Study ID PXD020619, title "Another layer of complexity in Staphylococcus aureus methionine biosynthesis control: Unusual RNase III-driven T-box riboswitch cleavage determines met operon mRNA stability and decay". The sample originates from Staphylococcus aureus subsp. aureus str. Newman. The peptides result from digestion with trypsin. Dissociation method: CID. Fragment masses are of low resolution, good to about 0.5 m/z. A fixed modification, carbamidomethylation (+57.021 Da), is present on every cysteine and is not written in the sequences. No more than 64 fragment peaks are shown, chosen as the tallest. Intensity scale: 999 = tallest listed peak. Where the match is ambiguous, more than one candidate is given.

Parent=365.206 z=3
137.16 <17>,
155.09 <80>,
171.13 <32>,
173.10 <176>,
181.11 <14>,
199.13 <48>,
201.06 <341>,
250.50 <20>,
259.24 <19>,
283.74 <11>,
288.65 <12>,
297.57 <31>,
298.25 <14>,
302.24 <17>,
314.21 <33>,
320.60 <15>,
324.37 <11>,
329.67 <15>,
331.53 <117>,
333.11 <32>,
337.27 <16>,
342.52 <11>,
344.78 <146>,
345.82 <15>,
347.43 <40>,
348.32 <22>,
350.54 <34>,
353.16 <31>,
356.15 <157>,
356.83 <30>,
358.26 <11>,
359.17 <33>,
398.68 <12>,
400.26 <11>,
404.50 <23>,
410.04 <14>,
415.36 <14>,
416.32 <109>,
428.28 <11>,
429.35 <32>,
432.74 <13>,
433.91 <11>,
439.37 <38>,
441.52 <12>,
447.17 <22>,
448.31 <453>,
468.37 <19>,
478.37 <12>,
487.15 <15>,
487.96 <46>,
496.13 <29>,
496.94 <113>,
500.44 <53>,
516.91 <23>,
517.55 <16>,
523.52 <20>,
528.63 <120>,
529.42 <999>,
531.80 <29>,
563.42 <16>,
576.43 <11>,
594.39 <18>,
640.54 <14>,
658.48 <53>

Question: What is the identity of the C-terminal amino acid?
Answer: Arginine, written R.

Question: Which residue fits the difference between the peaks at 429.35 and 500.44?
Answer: A gap of 71.09 fits alanine (A), residue mass 71.04.

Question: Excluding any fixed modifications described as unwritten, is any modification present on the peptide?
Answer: Yes. What should be reported: a heavy SILAC label on R1 and a heavy SILAC label on R10.

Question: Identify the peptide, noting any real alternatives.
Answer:
1. R(+10.01)IGEGAAMLR(+10.01) 95%

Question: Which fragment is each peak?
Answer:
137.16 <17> unassigned,
155.09 <80> unassigned,
171.13 <32> unassigned,
173.10 <176> unassigned,
181.11 <14> unassigned,
199.13 <48> unassigned,
201.06 <341> unassigned,
250.50 <20> unassigned,
259.24 <19> unassigned,
283.74 <11> unassigned,
288.65 <12> unassigned,
297.57 <31> b(6)^2,
298.25 <14> unassigned,
302.24 <17> unassigned,
314.21 <33> unassigned,
320.60 <15> unassigned,
324.37 <11> unassigned,
329.67 <15> unassigned,
331.53 <117> unassigned,
333.11 <32> b(7)^2,
337.27 <16> unassigned,
342.52 <11> unassigned,
344.78 <146> unassigned,
345.82 <15> unassigned,
347.43 <40> unassigned,
348.32 <22> unassigned,
350.54 <34> unassigned,
353.16 <31> unassigned,
356.15 <157> unassigned,
356.83 <30> unassigned,
358.26 <11> unassigned,
359.17 <33> unassigned,
398.68 <12> unassigned,
400.26 <11> unassigned,
404.50 <23> unassigned,
410.04 <14> unassigned,
415.36 <14> unassigned,
416.32 <109> unassigned,
428.28 <11> unassigned,
429.35 <32> y(3),
432.74 <13> unassigned,
433.91 <11> unassigned,
439.37 <38> unassigned,
441.52 <12> unassigned,
447.17 <22> unassigned,
448.31 <453> b(4)-H2O,
468.37 <19> unassigned,
478.37 <12> unassigned,
487.15 <15> unassigned,
487.96 <46> unassigned,
496.13 <29> unassigned,
496.94 <113> unassigned,
500.44 <53> y(4),
516.91 <23> unassigned,
517.55 <16> unassigned,
523.52 <20> unassigned,
528.63 <120> unassigned,
529.42 <999> unassigned,
531.80 <29> unassigned,
563.42 <16> unassigned,
576.43 <11> unassigned,
594.39 <18> unassigned,
640.54 <14> unassigned,
658.48 <53> unassigned